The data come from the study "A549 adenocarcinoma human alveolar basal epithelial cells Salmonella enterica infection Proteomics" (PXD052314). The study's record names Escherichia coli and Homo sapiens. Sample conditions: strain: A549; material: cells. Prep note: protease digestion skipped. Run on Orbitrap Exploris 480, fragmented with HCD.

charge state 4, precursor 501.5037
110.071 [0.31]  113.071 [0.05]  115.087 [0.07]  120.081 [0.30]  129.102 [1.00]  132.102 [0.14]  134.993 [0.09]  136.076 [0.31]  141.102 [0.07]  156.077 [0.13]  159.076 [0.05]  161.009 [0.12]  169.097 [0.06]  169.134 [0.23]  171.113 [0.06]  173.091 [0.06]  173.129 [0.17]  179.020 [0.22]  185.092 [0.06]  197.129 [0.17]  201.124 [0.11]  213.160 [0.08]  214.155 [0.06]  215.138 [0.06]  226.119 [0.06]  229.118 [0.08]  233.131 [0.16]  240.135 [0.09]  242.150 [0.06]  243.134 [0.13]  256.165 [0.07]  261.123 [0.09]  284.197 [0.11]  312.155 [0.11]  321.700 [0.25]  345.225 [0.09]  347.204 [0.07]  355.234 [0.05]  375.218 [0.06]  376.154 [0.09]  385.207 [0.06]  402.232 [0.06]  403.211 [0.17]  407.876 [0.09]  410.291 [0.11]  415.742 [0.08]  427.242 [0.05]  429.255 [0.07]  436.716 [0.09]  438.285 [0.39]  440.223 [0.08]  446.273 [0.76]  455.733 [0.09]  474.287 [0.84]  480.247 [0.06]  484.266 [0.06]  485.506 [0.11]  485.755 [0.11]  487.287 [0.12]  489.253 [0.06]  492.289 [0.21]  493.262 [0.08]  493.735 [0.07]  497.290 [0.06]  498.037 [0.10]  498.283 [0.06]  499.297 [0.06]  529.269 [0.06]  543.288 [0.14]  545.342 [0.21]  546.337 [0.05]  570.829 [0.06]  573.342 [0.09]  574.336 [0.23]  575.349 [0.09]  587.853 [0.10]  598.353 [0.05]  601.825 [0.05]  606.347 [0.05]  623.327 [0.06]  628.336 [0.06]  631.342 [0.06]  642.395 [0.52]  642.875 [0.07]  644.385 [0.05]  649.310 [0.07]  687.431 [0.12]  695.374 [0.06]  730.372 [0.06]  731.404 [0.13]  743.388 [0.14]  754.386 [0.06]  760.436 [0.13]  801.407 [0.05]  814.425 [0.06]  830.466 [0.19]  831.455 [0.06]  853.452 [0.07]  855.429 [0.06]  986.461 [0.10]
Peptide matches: {"M[Oxidation]LDPAEKDEKGMPVTARV": "99%"}
Protein: Peroxiredoxin-6 (PRDX6, P30041)
Location: 116-133
Species: Homo sapiens
Assigned peaks: b2-64 197.129; a2 233.131; b3-64 312.155; y6^2 321.700; y3 345.225; b3 376.154; y4 446.273; b5-64 480.247; prec-64^4 485.506; prec-64^4 iso1 485.755; y15^3 543.288; y5 545.342; y6 642.395; y15^2 814.425